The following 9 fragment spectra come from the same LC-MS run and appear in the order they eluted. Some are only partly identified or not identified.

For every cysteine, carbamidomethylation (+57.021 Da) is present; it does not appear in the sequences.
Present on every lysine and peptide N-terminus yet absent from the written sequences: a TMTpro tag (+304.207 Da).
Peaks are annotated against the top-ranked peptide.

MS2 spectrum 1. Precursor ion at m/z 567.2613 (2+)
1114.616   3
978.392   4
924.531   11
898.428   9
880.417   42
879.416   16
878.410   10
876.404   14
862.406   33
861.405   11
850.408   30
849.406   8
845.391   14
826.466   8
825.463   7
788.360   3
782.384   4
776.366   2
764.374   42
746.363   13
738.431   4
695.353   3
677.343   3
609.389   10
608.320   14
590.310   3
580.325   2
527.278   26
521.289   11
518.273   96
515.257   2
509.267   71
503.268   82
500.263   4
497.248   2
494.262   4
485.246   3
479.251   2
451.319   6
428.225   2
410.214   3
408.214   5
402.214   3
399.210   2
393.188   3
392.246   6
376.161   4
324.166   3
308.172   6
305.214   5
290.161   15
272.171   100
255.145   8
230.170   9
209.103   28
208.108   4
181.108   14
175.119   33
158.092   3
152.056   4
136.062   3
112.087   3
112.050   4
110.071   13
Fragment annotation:
- 175.119: y1 +R
- 272.171: y2 +P
- 392.246: b1 +S
- 521.289: b2 +E
- 608.320: b3 +S
- 695.353: b4 +S
- 158.092: y1-NH3
- 255.145: y2-NH3
- 428.225: y4-H3PO4
- 515.257: y5-H3PO4
- 590.310: b3-H2O
- 677.343: b4-H2O
- 764.374: b5-H3PO4
- 580.325: a3
- 518.273: p-H3PO4(2+)
- 112.087: immonium R-NH3
- 305.214: tag ion
Peptide call: SESSS[+79.9663]PR (very strong, 99%)
Formula: C36[13C]7H74N11[15N]2O20P
Precursor error: -0.5 ppm
Matched intensity: 37%
Protein's organism: Mus musculus
Observed mass: 1132.508 Da
Residues the ladder does not order: none

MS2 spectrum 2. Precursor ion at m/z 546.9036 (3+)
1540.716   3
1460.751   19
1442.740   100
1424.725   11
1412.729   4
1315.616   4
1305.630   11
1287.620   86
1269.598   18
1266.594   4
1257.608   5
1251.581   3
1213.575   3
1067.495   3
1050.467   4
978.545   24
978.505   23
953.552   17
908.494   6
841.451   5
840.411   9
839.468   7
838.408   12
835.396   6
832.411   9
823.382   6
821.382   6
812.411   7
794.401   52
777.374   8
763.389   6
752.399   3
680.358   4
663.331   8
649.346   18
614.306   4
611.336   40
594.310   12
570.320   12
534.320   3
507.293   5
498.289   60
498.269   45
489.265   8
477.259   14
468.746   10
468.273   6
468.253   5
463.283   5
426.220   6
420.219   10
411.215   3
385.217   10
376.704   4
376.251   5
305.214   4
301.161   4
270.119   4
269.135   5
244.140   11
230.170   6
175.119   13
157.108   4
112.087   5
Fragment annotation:
- 175.119: y1 +R
- 376.251: b1 +A
- 463.283: b2 +S
- 534.320: b3 +A
- 649.346: b4 +D
- 763.389: b5 +N
- 157.108: y1-H2O
- 244.140: y2-H3PO4
- 301.161: y3-H3PO4
- 611.336: y6-H3PO4
- 832.411: b6-H3PO4
- 112.087: immonium R-NH3
- 305.214: tag ion
Peptide call: ASADNS[+79.9663]PGRGS[+79.9663]R (strong, 90%)
Formula: C52[13C]7H102N20[15N]2O28P2
Precursor error: +0.3 ppm
Matched intensity: 15%
Protein's organism: Mus musculus
Observed mass: 1637.689 Da
Residues the ladder does not order: S6-S11

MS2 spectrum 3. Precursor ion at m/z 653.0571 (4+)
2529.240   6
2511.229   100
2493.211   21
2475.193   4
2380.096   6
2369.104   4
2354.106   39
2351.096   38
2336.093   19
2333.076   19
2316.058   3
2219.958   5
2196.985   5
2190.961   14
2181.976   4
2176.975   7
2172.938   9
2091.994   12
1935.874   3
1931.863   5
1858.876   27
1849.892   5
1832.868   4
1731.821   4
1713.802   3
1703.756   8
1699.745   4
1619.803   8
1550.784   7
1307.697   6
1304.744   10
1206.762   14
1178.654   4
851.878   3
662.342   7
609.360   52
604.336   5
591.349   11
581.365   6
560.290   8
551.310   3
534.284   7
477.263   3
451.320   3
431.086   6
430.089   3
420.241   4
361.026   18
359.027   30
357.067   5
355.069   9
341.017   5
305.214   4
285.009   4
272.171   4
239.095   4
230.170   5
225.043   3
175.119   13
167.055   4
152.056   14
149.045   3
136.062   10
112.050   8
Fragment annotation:
- 175.119: y1 +R
- 560.290: y4 +NRD
- 1178.654: y7 +GKE
- 1307.697: y8 +E
- 1550.784: y10 +NE
- 420.241: b1 +D
- 477.263: b2 +G
- 534.284: b3 +G
- 662.342: b4 +Q
- 1619.803: y11-H3PO4
- 1849.892: y13-H3PO4
- 2091.994: y16-H3PO4
- 2172.938: y16-NH3
- 305.214: tag ion
Peptide call: DGGQTES[+79.9663]NEEGKENRDR (moderate, 75%) / DGGQT[+79.9663]ESNEEGKENRDR (very weak, 15%)
The peaks do not settle the modification site.
Observed mass: 2608.199 Da

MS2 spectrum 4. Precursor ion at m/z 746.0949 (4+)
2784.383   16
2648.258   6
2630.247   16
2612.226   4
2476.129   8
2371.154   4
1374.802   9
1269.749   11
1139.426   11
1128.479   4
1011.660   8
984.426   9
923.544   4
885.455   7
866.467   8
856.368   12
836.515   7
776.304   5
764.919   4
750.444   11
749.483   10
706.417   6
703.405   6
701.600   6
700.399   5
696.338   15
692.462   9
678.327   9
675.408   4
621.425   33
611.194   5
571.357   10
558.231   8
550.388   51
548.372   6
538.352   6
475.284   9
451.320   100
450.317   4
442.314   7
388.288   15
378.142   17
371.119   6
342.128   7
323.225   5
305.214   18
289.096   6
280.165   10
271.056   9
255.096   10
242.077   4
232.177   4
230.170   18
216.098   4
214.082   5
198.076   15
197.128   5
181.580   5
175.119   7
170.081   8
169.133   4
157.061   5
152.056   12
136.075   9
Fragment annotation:
- 703.405: b4
- 866.467: b5 +Y
- 675.408: a4
- 136.075: immonium Y
- 305.214: tag ion
Peptide call: QQAAYY[+79.9663]AQTSPQGM[+15.9949]PQHPPAPQGQ (weak, 55%)
Observed mass: 2980.350 Da

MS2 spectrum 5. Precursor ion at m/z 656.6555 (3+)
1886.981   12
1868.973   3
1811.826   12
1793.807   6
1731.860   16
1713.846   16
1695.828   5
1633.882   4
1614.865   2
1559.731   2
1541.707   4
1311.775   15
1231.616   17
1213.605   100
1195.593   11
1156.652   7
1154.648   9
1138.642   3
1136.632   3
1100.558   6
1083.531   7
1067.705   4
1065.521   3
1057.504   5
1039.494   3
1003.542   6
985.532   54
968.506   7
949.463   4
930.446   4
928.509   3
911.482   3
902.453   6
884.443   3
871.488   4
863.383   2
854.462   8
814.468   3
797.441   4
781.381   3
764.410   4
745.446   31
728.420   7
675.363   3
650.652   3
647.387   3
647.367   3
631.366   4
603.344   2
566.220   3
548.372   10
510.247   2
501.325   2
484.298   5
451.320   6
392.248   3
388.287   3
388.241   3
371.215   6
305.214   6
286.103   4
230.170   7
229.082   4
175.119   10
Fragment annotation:
- 451.320: y1 +K
- 781.381: y3 +SY[+79.9663]
- 949.463: y5 +PA
- 392.248: b1 +S
- 863.383: b4 +LY[+79.9663]D
- 510.247: b5(2+) +R
- 650.652: p-H2O(3+)
- 305.214: tag ion
Peptide call: SLY[+79.9663]DRPASY[+79.9663]K (moderate, 80%) / SLY[+79.9663]DRPAS[+79.9663]YK (very weak, 5%)
The peaks do not settle the modification site.
Protein's organism: Mus musculus
Observed mass: 1966.945 Da

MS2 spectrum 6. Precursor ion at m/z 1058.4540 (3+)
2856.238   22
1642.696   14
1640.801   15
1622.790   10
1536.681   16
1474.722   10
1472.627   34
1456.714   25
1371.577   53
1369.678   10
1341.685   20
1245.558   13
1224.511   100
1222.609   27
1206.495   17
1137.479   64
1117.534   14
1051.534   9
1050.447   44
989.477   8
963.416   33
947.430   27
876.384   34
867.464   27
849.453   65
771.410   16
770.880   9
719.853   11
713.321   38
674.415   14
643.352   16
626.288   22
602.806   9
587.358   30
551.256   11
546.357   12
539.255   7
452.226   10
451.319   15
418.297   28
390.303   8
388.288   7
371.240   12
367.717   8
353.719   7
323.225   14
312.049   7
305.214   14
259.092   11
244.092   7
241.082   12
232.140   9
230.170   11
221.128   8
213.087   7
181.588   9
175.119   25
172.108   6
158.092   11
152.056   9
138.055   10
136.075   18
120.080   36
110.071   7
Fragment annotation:
- 175.119: y1 +R
- 232.140: y2 +G
- 452.226: y4 +GY
- 539.255: y5 +S
- 626.288: y6 +S
- 713.321: y7 +S
- 876.384: y8 +Y
- 963.416: y9 +S
- 1050.447: y10 +S
- 1137.479: y11 +S
- 1224.511: y12 +S
- 1371.577: y13 +F
- 1472.627: y14 +T
- 947.430: b5
- 158.092: y1-NH3
- 1206.495: y12-H2O
- 1642.696: y16-CH4SO
- 587.358: b3-H3PO4
- 367.717: b4-H3PO4(2+)
- 849.453: b5-H3PO4
- 551.256: b7-H2O(2+)
- 1245.558: b9-H2O
- 1222.609: b10-H3PO4
- 1369.678: b11-H3PO4
- 1456.714: b12-H3PO4
- 1536.681: b12-H2O
- 120.080: immonium F
- 136.075: immonium Y
- 305.214: tag ion
Peptide call: RGS[+79.9663]FDATGSGFSM[+15.9949]TFSSSSYSSSGYGR (very strong, 98%)
Formula: C125[13C]7H195N34[15N]2O51PS
Precursor error: -0.1 ppm
Matched intensity: 66%
Protein's organism: Mus musculus
Observed mass: 3172.340 Da
Residues the ladder does not order: R1-D5, A6-M13, G24-Y25

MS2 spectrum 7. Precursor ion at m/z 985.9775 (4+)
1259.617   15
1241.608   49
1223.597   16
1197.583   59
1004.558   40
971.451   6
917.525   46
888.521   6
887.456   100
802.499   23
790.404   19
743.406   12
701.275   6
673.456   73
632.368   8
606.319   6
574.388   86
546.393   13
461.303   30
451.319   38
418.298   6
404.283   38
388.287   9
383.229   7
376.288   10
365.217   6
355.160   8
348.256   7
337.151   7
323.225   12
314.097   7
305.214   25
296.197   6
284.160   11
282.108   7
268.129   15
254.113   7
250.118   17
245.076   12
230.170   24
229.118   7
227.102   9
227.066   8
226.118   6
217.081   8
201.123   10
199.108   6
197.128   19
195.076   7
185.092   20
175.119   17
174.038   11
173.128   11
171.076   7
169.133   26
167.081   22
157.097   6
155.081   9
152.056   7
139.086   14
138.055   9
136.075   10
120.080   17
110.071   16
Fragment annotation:
- 175.119: y1 +R
- 606.319: y6
- 790.404: y8 +PS
- 887.456: y9 +P
- 1259.617: y13
- 404.283: b1 +V
- 461.303: b2 +G
- 574.388: b3 +L
- 673.456: b4 +V
- 802.499: b5 +E
- 917.525: b6 +D
- 1004.558: b7 +S
- 1241.608: y13-H2O
- 376.288: a1
- 546.393: a3
- 157.097: int SP-CO
- 167.081: int SP-H2O
- 169.133: int PV-CO
- 173.128: int SL-CO
- 185.092: int SP
- 197.128: int PV
- 201.123: int SL
- 217.081: int ED-CO
- 227.066: int ED-H2O
- 229.118: int VE
- 245.076: int ED
- 284.160: int VPS
- 296.197: int PVV
- 383.229: int PVVS
- 305.214: tag ion
Peptide call: VGLVEDSPSTAGDGDDS[+79.9663]PVVSLTVPSTSPPSSSGLSR (very weak, 25%) / VGLVEDSPSTAGDGDDSPVVSLTVPSTS[+79.9663]PPSSSGLSR (very weak, 25%) / VGLVEDSPS[+79.9663]TAGDGDDSPVVSLTVPSTSPPSSSGLSR (very weak, 10%) / VGLVEDSPSTAGDGDDSPVVSLTVPS[+79.9663]TSPPSSSGLSR (very weak, 10%)
The peaks do not settle the modification site.
Observed mass: 3939.881 Da

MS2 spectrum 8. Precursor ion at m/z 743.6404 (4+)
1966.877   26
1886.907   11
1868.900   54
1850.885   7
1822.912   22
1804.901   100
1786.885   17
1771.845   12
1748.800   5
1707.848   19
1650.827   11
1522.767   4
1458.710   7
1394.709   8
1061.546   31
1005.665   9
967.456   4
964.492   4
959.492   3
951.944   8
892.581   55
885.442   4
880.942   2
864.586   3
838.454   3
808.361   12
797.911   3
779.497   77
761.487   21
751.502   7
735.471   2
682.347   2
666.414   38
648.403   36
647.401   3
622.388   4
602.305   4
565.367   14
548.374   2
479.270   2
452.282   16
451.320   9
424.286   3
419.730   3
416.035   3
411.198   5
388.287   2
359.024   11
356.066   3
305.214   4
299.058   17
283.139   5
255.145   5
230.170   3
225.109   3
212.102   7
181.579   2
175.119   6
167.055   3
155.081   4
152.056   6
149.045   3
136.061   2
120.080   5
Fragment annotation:
- 175.119: y1 +R
- 808.361: y7
- 1966.877: y19
- 452.282: b1 +F
- 565.367: b2 +I
- 666.414: b3 +T
- 779.497: b4 +L
- 892.581: b5 +L
- 1005.665: b6 +L
- 1458.710: y14-H3PO4
- 1748.800: y17-CH4SO
- 1771.845: y18-H3PO4
- 1868.900: y19-H3PO4
- 648.403: b3-H2O
- 761.487: b4-H2O
- 424.286: a1
- 751.502: a4
- 864.586: a5
- 155.081: int PG
- 212.102: int PGG
- 283.139: int PGGA
- 411.198: int PGGAQ
- 120.080: immonium F
- 305.214: tag ion
Peptide call: FITLLLPGGAQTAVRPGS[+79.9663]PSTSNM[+15.9949]R (strong, 85%)
Formula: C120[13C]7H213N34[15N]2O41PS
Precursor error: +0.1 ppm
Matched intensity: 55%
Protein's organism: Mus musculus
Observed mass: 2970.532 Da
Residues the ladder does not order: P7-S18, P19-M24

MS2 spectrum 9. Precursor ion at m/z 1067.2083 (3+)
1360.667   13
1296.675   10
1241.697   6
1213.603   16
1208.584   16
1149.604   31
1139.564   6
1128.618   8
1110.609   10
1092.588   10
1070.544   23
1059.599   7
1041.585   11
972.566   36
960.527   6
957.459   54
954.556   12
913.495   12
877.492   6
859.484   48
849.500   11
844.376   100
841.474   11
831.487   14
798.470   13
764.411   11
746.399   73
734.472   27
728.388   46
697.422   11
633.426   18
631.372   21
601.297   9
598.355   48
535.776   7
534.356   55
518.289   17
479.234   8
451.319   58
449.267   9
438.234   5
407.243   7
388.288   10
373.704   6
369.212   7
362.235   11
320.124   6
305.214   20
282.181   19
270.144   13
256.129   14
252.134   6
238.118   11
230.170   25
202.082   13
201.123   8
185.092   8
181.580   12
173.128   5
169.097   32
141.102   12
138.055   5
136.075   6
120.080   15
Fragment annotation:
- 451.319: y1 +K
- 598.355: y2 +M[+15.9949]
- 697.422: y3 +V
- 798.470: y4 +T
- 913.495: y5 +D
- 1213.603: y8 +GDQ
- 1360.667: y9 +F
- 362.235: b1 +G
- 449.267: b2 +S
- 844.376: b5 +S[+79.9663]LD
- 957.459: b6 +I
- 1070.544: b7 +L
- 534.356: y2-CH4SO
- 633.426: y3-CH4SO
- 734.472: y4-CH4SO
- 849.500: y5-CH4SO
- 1092.588: y7-CH4SO
- 1149.604: y8-CH4SO
- 1296.675: y9-CH4SO
- 518.289: b3-H3PO4
- 631.372: b4-H3PO4
- 746.399: b5-H3PO4
- 859.484: b6-H3PO4
- 972.566: b7-H3PO4
- 1059.599: b8-H3PO4
- 1139.564: b8-H2O
- 141.102: int PA-CO
- 169.097: int PA
- 173.128: int LS-CO
- 185.092: int SP
- 201.123: int LS
- 202.082: int NS
- 238.118: int SPA-H2O
- 256.129: int SPA
- 282.181: int PAL
- 320.124: int FGD
- 369.212: int SPAL
- 601.297: int PALFGD
- 120.080: immonium F
- 305.214: tag ion
Peptide call: GSS[+79.9663]LDILSSLNSPALFGDQDTVM[+15.9949]K (strong, 95%)
Formula: C123[13C]14H226N29[15N]4O49PS
Precursor error: +0.4 ppm
Matched intensity: 77%
Protein's organism: Mus musculus
Observed mass: 3198.603 Da
Residues the ladder does not order: S3-D5, S8-L15, G17-Q19

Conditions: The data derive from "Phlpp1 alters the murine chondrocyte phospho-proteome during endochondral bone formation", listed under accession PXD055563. The sample derives from Mus musculus. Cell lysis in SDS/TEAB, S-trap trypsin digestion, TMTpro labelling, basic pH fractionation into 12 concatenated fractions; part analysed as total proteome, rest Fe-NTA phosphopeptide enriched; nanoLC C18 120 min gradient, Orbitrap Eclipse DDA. Conditions of this sample: material: chondrocytes; extract: phosphopeptide enriched (Fe-NTA); fraction: 03. Digested with trypsin.